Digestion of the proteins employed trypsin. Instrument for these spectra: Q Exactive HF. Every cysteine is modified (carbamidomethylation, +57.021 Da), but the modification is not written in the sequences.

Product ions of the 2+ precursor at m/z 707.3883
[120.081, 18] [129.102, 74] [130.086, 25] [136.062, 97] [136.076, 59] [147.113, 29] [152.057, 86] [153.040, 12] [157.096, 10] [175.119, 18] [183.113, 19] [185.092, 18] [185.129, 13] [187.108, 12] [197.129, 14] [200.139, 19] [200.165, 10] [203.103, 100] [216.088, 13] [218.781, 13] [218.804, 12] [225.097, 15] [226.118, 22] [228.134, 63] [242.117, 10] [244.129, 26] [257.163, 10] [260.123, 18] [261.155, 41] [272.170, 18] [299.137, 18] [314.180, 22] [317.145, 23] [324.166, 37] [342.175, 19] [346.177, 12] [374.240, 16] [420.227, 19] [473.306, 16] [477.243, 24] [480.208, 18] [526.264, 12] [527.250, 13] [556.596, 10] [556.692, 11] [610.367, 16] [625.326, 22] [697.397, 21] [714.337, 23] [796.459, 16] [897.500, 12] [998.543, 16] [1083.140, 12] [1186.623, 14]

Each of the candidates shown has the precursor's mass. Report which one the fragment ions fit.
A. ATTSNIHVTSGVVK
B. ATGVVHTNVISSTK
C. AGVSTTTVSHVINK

C, peptide AGVSTTTVSHVINK. b and y ions with a match: 1 for A, 1 for B and 10 for C.

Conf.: 0.99
Ions assigned: 129.102 -> y1-H2O, 228.134 -> b3, 261.155 -> y2, 324.166 -> internal-VSH, 147.113 -> y1, 244.129 -> y2-NH3, 130.086 -> y1-NH3, 625.326 -> b13-H2O 2+, 697.397 -> y6, 200.139 -> a3, 374.240 -> y3, 610.367 -> y5, 473.306 -> y4, 796.459 -> y7, 1186.623 -> y11, 897.500 -> y8